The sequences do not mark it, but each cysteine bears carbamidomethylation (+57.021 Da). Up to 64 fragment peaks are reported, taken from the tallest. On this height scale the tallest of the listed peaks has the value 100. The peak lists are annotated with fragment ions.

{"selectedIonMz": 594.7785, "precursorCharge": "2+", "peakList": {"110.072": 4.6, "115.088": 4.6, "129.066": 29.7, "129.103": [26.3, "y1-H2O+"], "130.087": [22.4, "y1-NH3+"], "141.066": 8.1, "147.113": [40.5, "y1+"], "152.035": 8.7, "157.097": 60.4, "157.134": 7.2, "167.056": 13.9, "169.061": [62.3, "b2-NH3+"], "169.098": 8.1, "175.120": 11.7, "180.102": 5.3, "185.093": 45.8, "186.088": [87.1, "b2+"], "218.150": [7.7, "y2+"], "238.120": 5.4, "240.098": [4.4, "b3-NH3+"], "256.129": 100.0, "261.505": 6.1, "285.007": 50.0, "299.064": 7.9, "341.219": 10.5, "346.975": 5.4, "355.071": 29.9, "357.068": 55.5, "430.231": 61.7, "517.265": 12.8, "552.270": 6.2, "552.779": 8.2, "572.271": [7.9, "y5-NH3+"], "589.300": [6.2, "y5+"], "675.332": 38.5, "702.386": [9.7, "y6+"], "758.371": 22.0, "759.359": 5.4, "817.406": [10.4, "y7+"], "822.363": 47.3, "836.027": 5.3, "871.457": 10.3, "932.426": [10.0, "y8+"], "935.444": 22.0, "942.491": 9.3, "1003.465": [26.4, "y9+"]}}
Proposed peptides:
1. GQADDIQNEAK, 99%
Error: +0.5 ppm
Intensity explained: 31%
Stretches of unproven order: G1-Q2, Q7-E9

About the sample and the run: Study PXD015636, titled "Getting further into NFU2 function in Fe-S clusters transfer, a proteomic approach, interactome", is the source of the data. Taxonomy: Arabidopsis thaliana. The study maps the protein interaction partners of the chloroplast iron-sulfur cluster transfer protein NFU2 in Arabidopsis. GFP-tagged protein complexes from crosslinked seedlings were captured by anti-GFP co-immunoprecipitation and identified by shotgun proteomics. The sample: material: aerial tissues of seedlings; time: 2 weeks old; extract: anti-GFP co-immunoprecipitation after formaldehyde crosslinking. Cleavage enzyme: trypsin. The mass spectrometer was Q Exactive. Processing: isotope clusters collapsed and converted to charge 1; other peaks left as measured.